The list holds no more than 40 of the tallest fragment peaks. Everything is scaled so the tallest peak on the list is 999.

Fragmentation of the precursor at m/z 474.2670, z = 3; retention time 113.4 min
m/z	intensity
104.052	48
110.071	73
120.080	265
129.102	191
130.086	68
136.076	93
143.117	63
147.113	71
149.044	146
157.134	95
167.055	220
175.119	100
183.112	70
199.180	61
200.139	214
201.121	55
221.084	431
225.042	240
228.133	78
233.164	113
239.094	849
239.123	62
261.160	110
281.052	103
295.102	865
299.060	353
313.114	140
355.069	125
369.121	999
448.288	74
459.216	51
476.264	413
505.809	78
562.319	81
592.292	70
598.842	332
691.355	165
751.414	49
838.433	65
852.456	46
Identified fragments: none
Rank 1: no peptide assigned

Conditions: Proteins were cut into peptides with trypsin. MS2 spectra: HCD, acquired on Orbitrap Exploris 480.